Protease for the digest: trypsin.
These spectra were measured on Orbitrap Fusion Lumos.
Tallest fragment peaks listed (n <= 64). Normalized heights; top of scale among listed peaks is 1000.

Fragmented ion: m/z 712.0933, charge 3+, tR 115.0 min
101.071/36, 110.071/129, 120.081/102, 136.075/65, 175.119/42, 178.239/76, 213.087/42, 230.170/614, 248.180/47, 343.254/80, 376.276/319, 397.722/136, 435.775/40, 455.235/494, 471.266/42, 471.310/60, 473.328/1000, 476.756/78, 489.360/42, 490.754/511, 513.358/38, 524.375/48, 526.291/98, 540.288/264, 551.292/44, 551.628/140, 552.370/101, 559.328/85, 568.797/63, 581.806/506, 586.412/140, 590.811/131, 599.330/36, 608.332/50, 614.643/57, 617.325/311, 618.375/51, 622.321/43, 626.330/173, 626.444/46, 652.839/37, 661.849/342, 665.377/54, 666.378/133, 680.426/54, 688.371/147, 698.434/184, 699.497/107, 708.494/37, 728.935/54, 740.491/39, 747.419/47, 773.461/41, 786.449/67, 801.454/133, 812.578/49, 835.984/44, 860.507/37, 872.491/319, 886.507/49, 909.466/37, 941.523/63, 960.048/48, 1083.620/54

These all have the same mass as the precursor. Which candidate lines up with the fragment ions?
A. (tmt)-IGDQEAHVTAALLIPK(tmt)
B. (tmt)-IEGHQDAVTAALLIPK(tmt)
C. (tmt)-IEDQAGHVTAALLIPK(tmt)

Option B. Tally of matched b and y ions: 11 for A, 15 for B and 11 for C.

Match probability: 0.99
Peak identities:
- y1, 376.276
- y2, 473.328
- y3, 586.412
- y4, 699.497
- y5, 812.578
- b1, 343.254
- b4, 666.378
- b5²⁺, 397.722
- b6, 909.466
- b6²⁺, 455.235
- b7²⁺, 490.754
- b8²⁺, 540.288
- b9²⁺, 590.811
- b10²⁺, 626.330
- b11²⁺, 661.849
- b9-H2O²⁺, 581.806
- b10-H2O²⁺, 617.325
- b11-H2O²⁺, 652.839
- Q immonium, 101.071
- H immonium, 110.071
- intact tag, 230.170